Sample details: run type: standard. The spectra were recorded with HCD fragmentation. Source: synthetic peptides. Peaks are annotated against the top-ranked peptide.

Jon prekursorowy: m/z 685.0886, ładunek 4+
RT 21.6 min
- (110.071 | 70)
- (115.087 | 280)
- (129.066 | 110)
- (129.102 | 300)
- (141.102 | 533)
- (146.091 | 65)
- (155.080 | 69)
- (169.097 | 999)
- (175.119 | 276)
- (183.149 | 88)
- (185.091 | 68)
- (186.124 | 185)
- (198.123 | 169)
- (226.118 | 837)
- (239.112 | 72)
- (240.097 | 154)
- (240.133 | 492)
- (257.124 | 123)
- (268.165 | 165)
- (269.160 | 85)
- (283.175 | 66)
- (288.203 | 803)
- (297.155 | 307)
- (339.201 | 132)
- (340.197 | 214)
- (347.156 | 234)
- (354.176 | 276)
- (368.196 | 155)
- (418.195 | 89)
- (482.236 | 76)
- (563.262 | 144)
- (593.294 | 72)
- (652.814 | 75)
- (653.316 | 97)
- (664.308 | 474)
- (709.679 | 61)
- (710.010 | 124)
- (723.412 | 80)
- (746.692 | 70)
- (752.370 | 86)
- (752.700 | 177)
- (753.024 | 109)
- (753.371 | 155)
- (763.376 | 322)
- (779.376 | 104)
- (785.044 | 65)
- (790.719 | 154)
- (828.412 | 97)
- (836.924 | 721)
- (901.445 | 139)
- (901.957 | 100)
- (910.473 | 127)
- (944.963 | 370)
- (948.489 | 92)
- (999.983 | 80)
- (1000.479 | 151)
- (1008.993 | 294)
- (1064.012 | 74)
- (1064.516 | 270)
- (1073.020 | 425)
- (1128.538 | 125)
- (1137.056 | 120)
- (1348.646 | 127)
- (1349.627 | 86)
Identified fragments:
| m/z | ion |
|---|---|
| 129.066 | b2 |
| 141.102 | internal-AP-CO |
| 169.097 | internal-AP |
| 175.119 | y1 |
| 185.091 | internal-PS |
| 186.124 | internal-GK |
| 198.123 | a3 |
| 226.118 | b3 |
| 240.133 | internal-APA |
| 257.124 | internal-QQ |
| 269.160 | a4 |
| 288.203 | y2 |
| 297.155 | b4 |
| 340.197 | a5 |
| 354.176 | internal-PQQ |
| 368.196 | b5 |
| 482.236 | internal-PQQQ |
| 563.262 | y4 |
| 664.308 | y5 |
| 763.376 | y6 |
| 790.719 | y21^3 |
| 828.412 | y15-NH3^2 |
| 836.924 | y15^2 |
| 901.445 | y16^2 |
| 944.963 | y17^2 |
| 948.489 | y8 |
| 999.983 | y18-H2O^2 |
| 1000.479 | y18-NH3^2 |
| 1008.993 | y18^2 |
| 1064.012 | y19-H2O^2 |
| 1064.516 | y19-NH3^2 |
| 1073.020 | y19^2 |
| 1128.538 | y20-NH3^2 |
| 1137.056 | y20^2 |
| 1348.646 | y12 |
Top hit: GAPAAPQQQSEPARPSSEGKVTC(+57.02)DIR
Probability: 99%
Formula: C112H185N37O41S | Monoisotopic mass: 2736.3249 Da | Precursor mass error: +0.1 ppm | Matched intensity: 75% | Residues the ladder does not order: G1-A2, P12-R14, P15-E18, G19-K20, C23-D24